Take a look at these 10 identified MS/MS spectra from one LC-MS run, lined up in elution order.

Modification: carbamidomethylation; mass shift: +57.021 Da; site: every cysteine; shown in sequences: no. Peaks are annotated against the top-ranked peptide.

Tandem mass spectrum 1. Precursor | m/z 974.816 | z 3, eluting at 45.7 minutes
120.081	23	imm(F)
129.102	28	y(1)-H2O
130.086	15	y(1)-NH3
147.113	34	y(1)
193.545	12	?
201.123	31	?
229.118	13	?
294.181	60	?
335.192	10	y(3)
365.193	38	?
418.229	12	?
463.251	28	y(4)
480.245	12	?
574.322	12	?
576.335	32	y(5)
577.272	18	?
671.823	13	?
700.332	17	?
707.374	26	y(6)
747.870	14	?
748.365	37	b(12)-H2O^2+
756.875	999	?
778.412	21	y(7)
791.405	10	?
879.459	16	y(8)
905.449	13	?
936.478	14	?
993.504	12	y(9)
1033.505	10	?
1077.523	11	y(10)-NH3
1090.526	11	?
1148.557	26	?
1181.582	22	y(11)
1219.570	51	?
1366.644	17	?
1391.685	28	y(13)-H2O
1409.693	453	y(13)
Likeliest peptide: (+42.01)-EWFHTKSAELNKEVSTNTAMIQTSK (strong)
Formula: C127H200N34O43S
Theoretical neutral mass: 2921.4229 Da
Source protein: Keratin, type I cytoskeletal 13 (KRT13, P13646)
Protein positions: 294-318
Order not fixed by the main ion series: E1-K12, E13-V14, S15-T16, T23-S24

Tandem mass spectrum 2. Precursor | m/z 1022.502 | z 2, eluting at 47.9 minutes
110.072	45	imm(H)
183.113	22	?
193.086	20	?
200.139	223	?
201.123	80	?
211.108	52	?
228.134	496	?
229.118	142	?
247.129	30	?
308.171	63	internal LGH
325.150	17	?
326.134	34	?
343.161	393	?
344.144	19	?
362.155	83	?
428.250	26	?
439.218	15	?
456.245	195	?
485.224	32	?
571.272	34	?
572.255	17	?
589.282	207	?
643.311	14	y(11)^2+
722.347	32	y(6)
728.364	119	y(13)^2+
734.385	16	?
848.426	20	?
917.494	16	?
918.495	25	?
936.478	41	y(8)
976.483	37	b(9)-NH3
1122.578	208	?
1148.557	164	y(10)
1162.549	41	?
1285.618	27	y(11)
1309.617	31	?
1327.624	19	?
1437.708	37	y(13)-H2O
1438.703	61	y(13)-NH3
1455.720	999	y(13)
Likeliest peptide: (-17.03)-QYSVKLGHPDTLNQGEFK (strong)
Formula: C92H138N24O29
Theoretical neutral mass: 2043.0062 Da
Source protein: Protein S100-A9 (S100A9, P06702)
Protein positions: 21-38
Order not fixed by the main ion series: Q1-K5, L6-G7, P9-D10, T11-L12, N13-K18

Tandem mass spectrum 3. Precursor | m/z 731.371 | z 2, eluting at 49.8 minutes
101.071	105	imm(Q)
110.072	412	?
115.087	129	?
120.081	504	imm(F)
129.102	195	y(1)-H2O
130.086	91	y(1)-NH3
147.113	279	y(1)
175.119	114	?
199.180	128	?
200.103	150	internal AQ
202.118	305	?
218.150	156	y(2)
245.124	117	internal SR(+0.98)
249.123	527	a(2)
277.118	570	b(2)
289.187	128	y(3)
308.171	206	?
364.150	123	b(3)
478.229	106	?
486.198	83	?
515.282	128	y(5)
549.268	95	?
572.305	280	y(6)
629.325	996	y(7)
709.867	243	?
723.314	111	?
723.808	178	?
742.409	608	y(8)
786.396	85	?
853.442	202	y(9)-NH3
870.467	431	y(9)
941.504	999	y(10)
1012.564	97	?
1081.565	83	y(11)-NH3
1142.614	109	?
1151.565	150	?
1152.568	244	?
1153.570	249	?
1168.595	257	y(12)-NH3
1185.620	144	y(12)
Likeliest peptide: FESR(+0.98)AQLGGPEAAK (very strong)
Formula: C63H100N18O22
Theoretical neutral mass: 1460.7260 Da
Source protein: Heat shock protein beta-1 (HSPB1, P04792)
Protein positions: 185-198
Order not fixed by the main ion series: F1-E2, P10-E11

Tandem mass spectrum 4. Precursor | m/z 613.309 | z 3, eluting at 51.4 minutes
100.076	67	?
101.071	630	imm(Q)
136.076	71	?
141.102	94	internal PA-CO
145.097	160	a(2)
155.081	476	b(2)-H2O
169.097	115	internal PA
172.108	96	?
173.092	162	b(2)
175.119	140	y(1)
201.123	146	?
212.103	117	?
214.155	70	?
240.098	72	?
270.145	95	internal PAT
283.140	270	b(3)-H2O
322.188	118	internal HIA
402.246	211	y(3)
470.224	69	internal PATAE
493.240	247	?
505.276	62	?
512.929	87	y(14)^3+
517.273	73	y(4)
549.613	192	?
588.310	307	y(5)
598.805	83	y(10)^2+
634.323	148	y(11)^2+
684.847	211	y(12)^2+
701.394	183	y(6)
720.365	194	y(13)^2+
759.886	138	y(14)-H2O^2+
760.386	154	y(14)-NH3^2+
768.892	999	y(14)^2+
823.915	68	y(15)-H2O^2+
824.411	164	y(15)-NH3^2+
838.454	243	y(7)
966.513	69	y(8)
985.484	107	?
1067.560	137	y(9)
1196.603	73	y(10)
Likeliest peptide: ATQPATAETQHIADQVR selected as M+1 (strong)
Formula: C76H125N25O28
Theoretical neutral mass: 1835.9126 Da
Source protein: Cystatin-B (CSTB, P04080)
Protein positions: 8-24
Order not fixed by the main ion series: A1-T2, Q15-V16

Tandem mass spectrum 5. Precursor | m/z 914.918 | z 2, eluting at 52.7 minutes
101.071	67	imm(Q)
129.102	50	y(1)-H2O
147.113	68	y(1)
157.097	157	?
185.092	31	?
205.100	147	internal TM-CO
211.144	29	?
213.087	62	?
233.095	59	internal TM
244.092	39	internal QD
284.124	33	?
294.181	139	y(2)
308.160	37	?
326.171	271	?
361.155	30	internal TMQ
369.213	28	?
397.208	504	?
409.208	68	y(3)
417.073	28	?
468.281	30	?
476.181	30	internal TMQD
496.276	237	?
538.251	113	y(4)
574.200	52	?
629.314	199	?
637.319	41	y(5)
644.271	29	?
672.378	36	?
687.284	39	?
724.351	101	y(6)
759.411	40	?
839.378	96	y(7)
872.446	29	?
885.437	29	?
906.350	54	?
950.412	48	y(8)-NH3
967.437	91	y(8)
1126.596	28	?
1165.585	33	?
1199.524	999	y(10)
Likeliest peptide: (+43.01)-Q(+0.98)SELKTMQDSVEDFK (strong); alternatively (+43.01)-QSELKTMQDSVEDFK selected as M+1 (very weak)
The 1 Da shift has two readings: isotope or deamidation.
Formula: C76H121N19O31S
Theoretical neutral mass: 1827.8197 Da
Source protein: Keratin, type II cytoskeletal 4 (KRT4, P19013)
Protein positions: 210-224
Order not fixed by the main ion series: Q1-K5, T6-M7

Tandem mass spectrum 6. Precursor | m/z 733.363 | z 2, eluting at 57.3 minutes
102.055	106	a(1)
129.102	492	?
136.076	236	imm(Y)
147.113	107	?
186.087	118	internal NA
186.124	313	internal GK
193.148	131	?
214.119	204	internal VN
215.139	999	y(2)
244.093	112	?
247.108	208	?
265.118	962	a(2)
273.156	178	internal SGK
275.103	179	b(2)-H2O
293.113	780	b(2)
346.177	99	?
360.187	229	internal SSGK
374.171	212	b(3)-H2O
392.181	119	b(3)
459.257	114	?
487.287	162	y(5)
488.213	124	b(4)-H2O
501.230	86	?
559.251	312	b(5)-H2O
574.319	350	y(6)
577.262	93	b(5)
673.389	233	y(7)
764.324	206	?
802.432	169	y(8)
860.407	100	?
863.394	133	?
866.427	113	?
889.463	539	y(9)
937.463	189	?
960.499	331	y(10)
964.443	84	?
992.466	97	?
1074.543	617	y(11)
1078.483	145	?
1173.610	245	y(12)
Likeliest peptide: EYVNASEVSSGKPV (very strong)
Formula: C63H100N16O24
Theoretical neutral mass: 1464.7096 Da
Source protein: Zinc finger protein 185 (ZNF185, O15231)
Protein positions: 580-593
Order not fixed by the main ion series: E1-Y2, S10-K12, P13-V14

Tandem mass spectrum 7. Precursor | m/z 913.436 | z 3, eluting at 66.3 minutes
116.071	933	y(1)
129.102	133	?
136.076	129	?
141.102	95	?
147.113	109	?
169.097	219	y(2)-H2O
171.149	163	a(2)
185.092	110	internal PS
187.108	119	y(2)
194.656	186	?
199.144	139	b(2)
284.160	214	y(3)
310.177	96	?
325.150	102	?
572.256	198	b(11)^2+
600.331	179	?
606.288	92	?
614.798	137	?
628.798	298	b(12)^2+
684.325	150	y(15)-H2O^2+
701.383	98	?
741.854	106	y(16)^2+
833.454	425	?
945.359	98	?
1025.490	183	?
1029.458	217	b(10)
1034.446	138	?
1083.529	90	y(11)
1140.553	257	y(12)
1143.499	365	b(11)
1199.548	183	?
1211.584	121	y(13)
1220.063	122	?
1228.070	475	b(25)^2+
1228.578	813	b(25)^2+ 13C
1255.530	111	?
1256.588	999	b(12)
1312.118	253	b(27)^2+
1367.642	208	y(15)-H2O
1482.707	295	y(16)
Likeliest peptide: VVGDRENGSDNLPSSAGSGDKPLSDPAP (strong)
Formula: C112H180N34O46
Theoretical neutral mass: 2737.2791 Da
Source protein: Tumor protein D54 (TPD52L2, O43399)
Protein positions: 178-205
Order not fixed by the main ion series: G3-D10, P13-S15, S18-D25

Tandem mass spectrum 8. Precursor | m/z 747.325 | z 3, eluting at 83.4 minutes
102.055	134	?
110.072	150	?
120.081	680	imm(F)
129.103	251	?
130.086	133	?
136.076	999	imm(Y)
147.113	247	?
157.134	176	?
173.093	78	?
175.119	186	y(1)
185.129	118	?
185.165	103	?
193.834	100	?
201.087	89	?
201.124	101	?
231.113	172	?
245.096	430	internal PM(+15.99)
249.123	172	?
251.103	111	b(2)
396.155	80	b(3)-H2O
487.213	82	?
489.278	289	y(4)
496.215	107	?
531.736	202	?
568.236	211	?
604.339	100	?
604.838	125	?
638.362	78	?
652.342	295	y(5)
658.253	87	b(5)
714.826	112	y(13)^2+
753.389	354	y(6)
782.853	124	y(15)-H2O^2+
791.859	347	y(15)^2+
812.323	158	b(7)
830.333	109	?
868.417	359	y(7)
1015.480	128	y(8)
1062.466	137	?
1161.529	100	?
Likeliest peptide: YSYPM(+15.99)PGPSGGDFDTYSNIR (strong)
Formula: C99H138N24O34S
Theoretical neutral mass: 2238.9528 Da
Source protein: Mucin-5B (MUC5B, Q9HC84)
Order not fixed by the main ion series: Y1-S2, Y3-M5, P6-G7, P8-D12, S17-I19

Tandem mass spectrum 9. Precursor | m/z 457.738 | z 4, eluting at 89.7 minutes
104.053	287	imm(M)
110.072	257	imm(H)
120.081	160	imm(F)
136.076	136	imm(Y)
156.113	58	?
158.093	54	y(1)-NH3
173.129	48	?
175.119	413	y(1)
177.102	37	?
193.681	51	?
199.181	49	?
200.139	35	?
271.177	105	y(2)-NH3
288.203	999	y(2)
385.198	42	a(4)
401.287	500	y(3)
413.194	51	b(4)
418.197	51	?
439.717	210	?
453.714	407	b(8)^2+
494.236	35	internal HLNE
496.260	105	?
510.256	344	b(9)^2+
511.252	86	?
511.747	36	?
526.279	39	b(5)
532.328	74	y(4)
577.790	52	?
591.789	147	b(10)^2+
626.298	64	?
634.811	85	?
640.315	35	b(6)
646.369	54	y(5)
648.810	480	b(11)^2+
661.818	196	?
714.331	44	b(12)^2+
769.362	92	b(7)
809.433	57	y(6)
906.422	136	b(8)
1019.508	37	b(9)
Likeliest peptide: AGFHLNEHLYNMIIR (very strong)
Formula: C83H126N24O21S
Theoretical neutral mass: 1826.9250 Da
Source protein: Calpain small subunit 1 (CAPNS1, P04632)
Protein positions: 201-215
Order not fixed by the main ion series: A1-H4

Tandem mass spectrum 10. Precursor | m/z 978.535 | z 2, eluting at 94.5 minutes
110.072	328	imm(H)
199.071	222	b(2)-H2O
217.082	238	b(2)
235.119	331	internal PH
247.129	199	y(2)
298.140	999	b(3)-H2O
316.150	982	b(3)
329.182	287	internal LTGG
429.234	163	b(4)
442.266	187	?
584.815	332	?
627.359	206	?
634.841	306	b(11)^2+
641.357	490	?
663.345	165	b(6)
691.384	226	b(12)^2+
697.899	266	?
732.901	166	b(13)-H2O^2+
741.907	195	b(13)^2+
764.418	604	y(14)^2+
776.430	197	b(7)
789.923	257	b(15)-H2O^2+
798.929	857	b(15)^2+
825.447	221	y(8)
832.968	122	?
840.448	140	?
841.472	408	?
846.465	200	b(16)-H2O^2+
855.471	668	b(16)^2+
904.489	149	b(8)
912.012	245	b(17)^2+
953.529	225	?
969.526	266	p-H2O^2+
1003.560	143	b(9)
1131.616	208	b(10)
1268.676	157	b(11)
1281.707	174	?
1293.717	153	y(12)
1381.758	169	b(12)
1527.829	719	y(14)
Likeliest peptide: ESVLPHLQVQHLTGGLID (very strong)
Formula: C87H142N24O27
Theoretical neutral mass: 1955.0476 Da
Source protein: Envoplakin (EVPL, Q92817)
Protein positions: 1929-1946
Order not fixed by the main ion series: E1-S2, P5-H6

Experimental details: organism=Homo sapiens. Sample conditions: material: saliva; clinical group: healthy; fraction: 8. Acquired with HCD fragmentation.